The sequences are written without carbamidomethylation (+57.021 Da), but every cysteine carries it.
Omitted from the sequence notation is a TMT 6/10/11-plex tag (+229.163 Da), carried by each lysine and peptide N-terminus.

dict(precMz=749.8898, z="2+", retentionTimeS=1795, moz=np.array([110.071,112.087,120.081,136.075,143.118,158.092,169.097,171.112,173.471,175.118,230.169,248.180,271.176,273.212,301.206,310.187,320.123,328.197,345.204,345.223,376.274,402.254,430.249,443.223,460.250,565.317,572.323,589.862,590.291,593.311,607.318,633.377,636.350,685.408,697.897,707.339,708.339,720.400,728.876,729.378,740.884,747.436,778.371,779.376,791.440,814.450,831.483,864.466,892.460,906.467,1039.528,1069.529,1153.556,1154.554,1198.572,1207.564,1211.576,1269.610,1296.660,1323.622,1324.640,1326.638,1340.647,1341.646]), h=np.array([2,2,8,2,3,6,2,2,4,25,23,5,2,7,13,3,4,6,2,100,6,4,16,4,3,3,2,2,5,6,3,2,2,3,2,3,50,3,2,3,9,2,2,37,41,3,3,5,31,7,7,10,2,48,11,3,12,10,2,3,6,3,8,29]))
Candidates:
1. AEYDAIFN(+0.98)GLR (confidence 0.99)
Bonds covered: 10 of 10 | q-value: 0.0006 | From protein: Glutamate pyruvate transaminase (CTHT_0044020, G0S8Z8) | Species: Chaetomium thermophilum | Residues whose order the peaks leave open: none
What each peak is: 112.087 [imm(R-NH3)] | 120.081 [imm(F)] | 136.075 [imm(Y)] | 143.118 [internal-GL-CO] | 158.092 [y1-NH3] | 171.112 [internal-GL] | 175.118 [y1] | 230.169 [intact tag] | 271.176 [y2-NH3] | 273.212 [a1] | 301.206 [b1] | 320.123 [internal-FN(+0.98)G] | 328.197 [y3-NH3] | 345.223 [y3] | 402.254 [a2] | 430.249 [b2] | 443.223 [y4-NH3] | 460.250 [y4] | 565.317 [a3] | 590.291 [y5-NH3] | 593.311 [b3] | 607.318 [y5] | 708.339 [b4] | 720.400 [y6] | 740.884 [p-H2O^2+] | 779.376 [b5] | 791.440 [y7] | 864.466 [a6] | 892.460 [b6] | 906.467 [y8] | 1039.528 [b7] | 1069.529 [y9] | 1154.554 [b8] | 1198.572 [y10] | 1211.576 [b9]

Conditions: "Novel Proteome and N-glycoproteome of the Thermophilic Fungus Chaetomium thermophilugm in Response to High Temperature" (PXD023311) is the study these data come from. The specimen is from Thermochaetoides thermophila. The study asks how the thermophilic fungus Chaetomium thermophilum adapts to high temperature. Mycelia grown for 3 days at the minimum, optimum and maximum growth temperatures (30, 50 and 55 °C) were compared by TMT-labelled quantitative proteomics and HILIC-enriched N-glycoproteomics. Recorded for this sample: strain: CGMCC 3.17990; material: mycelium; medium: CCM medium; time: 3 days growth; temperature: 30, 50 and 55 °C mixed in one TMT set; fraction: 13. Enzyme: trypsin. MS/MS on Q Exactive Plus, fragmentation by HCD.